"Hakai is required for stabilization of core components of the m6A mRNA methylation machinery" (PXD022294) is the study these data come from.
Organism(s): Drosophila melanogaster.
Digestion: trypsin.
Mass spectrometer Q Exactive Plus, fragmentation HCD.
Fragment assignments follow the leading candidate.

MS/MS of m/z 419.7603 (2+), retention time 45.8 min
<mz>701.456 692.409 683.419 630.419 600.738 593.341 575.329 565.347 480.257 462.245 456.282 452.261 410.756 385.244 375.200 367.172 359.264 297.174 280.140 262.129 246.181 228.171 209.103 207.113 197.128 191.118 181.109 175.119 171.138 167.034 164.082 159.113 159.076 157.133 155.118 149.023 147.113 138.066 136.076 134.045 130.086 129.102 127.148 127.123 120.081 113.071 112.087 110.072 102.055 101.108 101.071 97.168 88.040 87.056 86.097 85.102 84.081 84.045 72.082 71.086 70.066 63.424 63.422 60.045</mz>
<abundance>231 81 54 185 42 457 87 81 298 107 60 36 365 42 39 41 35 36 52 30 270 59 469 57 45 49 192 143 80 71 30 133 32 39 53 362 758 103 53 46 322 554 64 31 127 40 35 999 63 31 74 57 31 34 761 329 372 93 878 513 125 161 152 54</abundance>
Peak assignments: 147.113 = y1; 246.181 = y2; 359.264 = y3; 630.419 = y6; 701.456 = y7; 209.103 = b2; 280.140 = b3; 367.172 = b4; 480.257 = b5; 593.341 = b6; 297.174 = b6²⁺; 692.409 = b7; 129.102 = y1-H2O; 130.086 = y1-NH3; 228.171 = y2-H2O; 262.129 = b3-H2O; 462.245 = b5-H2O; 575.329 = b6-H2O; 181.109 = a2; 452.261 = a5; 565.347 = a6; 410.756 = p-H2O²⁺; 159.076 = int AS; 385.244 = int ASLL; 60.045 = S immonium; 72.082 = V immonium; 84.081 = K-NH3 immonium; 86.097 = L/I immonium; 101.108 = K immonium; 110.072 = H immonium
Sequence: HAASLLVK (confidence 99%)
Modifications: none | Calculated monoisotopic mass: 837.5072 Da | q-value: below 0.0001 | Protein: RanBP21 (Ranbp21, Q9BP41) | Protein positions: 620-627 | Protein's organism: Drosophila melanogaster | Order not fixed by the main ion series: none